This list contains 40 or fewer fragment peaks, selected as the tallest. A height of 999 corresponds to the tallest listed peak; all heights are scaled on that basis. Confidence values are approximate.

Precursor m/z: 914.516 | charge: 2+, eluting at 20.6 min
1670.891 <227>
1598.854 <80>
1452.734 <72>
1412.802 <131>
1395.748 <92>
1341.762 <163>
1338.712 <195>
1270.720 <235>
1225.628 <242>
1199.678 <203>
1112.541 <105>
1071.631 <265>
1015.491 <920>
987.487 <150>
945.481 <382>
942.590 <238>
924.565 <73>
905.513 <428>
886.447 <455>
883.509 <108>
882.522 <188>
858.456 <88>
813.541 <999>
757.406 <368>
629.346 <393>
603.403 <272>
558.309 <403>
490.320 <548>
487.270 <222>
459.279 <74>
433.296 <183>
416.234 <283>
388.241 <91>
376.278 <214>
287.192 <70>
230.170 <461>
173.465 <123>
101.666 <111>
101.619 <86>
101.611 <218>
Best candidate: [TMT6plex]-GEAAAQEEPLLGGK[TMT6plex]
Assignment confidence: 99%
Could also be: none found
Modified residues: a TMT 6/10/11-plex tag on the N-terminus and a TMT 6/10/11-plex tag on K14
Molecular formula: C74[13C]8H136N18[15N]2O26
Matched intensity: 83%
Protein's organism: Chlamydomonas reinhardtii
Measured neutral mass: 1827.017 Da
Ion assignments:
1670.891 <227> (?)
1598.854 <80> (?)
1452.734 <72> (?)
1412.802 <131> (y12)
1395.748 <92> (b12)
1341.762 <163> (y11)
1338.712 <195> (b11)
1270.720 <235> (y10)
1225.628 <242> (b10)
1199.678 <203> (y9)
1112.541 <105> (b9)
1071.631 <265> (y8)
1015.491 <920> (b8)
987.487 <150> (?)
945.481 <382> (?)
942.590 <238> (y7)
924.565 <73> (y7-H2O)
905.513 <428> (parent-H2O²⁺)
886.447 <455> (b7)
883.509 <108> (?)
882.522 <188> (?)
858.456 <88> (a7)
813.541 <999> (y6)
757.406 <368> (b6)
629.346 <393> (b5)
603.403 <272> (y4)
558.309 <403> (b4)
490.320 <548> (y3)
487.270 <222> (b3)
459.279 <74> (a3)
433.296 <183> (y2)
416.234 <283> (b2)
388.241 <91> (a2)
376.278 <214> (y1)
287.192 <70> (b1)
230.170 <461> (cleaved tag)
173.465 <123> (?)
101.666 <111> (?)
101.619 <86> (?)
101.611 <218> (?)

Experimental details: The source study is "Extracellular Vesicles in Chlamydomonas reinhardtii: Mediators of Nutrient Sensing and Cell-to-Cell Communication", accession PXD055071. Sampled organism(s): Chlamydomonas reinhardtii. Experimental condition: material: extracellular vesicles from culture medium. Proteins were subjected to digestion with trypsin. Spectra from Orbitrap Fusion, fragmentation method HCD.